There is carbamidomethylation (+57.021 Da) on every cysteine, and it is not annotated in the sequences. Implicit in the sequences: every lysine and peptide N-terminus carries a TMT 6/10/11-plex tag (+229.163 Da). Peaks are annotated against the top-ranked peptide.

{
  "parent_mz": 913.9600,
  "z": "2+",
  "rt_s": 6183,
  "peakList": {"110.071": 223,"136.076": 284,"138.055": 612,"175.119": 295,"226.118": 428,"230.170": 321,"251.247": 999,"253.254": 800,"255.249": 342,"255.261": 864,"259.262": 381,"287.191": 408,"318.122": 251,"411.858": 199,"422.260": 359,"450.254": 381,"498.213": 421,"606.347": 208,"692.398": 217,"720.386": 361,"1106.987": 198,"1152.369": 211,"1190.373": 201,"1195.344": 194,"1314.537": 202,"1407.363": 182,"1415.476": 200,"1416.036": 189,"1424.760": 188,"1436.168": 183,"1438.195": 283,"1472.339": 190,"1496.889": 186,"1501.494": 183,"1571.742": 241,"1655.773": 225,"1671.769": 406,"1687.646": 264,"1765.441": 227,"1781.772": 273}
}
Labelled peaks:
- y1, 175.119
- y3, 498.213
- b1, 287.191
- b2, 450.254
- b4, 606.347
- b5, 720.386
- y2-NH3, 318.122
- a2, 422.260
- a5, 692.398
- immonium Y, 136.076
- whole tag, 230.170
What it could be:
#1 GYVGNPQIVGDYCR	fairly high, 85%
Chemical formula: C77[13C]4H124N21[15N]O24S
Calculated mass: 1825.8984 Da
Explained intensity: 27%
Bond coverage: 6 of 13
From protein: Heparan sulfate proteoglycan 2 (Perlecan) (MGAL_10B082162, A0A8B6H9R0)
Position in protein: 1514-1527
Species: Mytilus galloprovincialis
Precursor neutral mass: 1825.905 Da
Order taken from the database: V3-G4, P6-D11, Y12-C13

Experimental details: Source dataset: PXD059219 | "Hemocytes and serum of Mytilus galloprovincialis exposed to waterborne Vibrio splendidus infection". Species sampled: Mytilus galloprovincialis. Proteins were digested with trypsin. Data acquired on LTQ Orbitrap Elite.